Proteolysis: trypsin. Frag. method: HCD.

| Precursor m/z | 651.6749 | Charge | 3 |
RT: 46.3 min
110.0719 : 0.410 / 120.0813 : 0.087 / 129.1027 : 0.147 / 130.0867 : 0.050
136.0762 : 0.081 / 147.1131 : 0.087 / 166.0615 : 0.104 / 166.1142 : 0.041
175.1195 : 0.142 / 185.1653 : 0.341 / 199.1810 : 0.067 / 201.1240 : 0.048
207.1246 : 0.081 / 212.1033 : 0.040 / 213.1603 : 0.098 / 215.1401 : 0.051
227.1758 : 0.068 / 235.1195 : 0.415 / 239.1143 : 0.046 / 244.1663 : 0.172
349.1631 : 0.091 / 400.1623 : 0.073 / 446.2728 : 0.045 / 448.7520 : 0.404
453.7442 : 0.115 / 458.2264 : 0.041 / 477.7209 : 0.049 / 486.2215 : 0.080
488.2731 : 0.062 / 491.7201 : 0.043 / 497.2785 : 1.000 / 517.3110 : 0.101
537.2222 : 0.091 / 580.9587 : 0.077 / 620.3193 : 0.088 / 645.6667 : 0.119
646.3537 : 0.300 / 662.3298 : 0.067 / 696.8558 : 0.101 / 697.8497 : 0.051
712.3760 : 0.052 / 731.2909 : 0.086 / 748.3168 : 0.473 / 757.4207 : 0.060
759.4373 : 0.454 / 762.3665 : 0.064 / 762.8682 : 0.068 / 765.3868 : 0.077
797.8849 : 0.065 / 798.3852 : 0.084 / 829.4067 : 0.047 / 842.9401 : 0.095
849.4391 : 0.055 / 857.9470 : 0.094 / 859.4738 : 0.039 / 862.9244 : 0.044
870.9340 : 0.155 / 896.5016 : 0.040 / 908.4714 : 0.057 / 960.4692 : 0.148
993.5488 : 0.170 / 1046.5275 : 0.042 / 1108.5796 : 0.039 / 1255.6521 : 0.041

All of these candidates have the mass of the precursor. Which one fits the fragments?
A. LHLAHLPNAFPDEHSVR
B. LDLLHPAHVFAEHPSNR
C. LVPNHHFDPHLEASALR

Answer: C, LVPNHHFDPHLEASALR. Series b and y, matched ions: 3 for A, 1 for B and 16 for C.

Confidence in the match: 99%
Peaks accounted for:
immonium H	110.07
immonium F	120.08
y(1)	175.12
a(2)	185.17
int PH-CO	207.12
int PN	212.10
b(2)	213.16
int PH	235.12
int PNH	349.16
int HFD	400.16
y(4)	446.27
y(8)++	448.75
int PNHH	486.22
y(9)-H2O++	488.27
y(9)++	497.28
y(5)	517.31
int HHFD	537.22
y(15)+++	580.96
parent-H2O+++	645.67
y(6)	646.35
y(12)++	696.86
int PNHHFD	748.32
y(7)	759.44
y(13)++	765.39
y(15)++	870.93
y(8)	896.50
b(8)	960.47
y(9)	993.55
y(10)	1108.58
y(11)	1255.65